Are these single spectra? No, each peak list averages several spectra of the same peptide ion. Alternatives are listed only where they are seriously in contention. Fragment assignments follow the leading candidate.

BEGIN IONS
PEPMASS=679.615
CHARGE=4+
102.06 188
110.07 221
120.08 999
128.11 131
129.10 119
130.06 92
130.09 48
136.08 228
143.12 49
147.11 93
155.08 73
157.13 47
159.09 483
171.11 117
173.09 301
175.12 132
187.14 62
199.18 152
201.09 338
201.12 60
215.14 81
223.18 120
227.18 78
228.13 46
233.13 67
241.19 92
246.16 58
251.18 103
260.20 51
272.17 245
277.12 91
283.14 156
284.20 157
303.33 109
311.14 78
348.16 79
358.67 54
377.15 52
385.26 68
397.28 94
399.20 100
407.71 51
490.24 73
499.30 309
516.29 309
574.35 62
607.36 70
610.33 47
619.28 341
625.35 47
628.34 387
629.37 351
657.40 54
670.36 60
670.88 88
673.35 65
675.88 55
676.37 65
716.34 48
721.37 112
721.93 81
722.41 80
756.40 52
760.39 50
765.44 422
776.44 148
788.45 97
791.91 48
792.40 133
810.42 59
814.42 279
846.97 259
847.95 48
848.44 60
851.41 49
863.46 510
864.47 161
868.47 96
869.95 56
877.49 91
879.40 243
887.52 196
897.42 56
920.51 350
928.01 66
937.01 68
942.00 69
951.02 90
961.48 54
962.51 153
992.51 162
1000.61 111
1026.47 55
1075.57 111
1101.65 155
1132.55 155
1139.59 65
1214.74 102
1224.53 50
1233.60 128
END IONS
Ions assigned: 175.12 y1 +R | 272.17 y2 +P | 385.26 y3 +I | 499.30 y4 +N | 628.34 y5 +E | 814.42 y6 +W | 407.71 y6++ | 961.48 y7 +F | 1132.55 y10 +GGG | 1233.60 y11 +T | 869.95 y16++ | 227.18 b2 +LI | 610.33 y5-H2O | 399.20 y6-NH3++ | 676.37 b12-H2O++ | 199.18 a2 | 102.06 Imm-E | 110.07 Imm-H | 120.08 Imm-F | 159.09 Imm-W
Candidates, best first:
1) LIEK(carb)VDVHAIAHLTGGGFWENIPR | 90%
2) (carb)-LIEKVDVHAIAHLTGGGFWENIPR | 5%
These differ only in where the modification sits.
Modifications: carbamylation on K4; Formula: C124H191N35O34; Monoisotopic mass: 2714.4293 Da; Source protein: Phosphoribosylformylglycinamidine cyclo-ligase (purM, P08178); Position in protein: 236-259; Protein's organism: Escherichia coli; Residues the ladder does not order: E3-H8, A9-L13

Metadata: organism=Escherichia coli. Method used for fragmentation: HCD.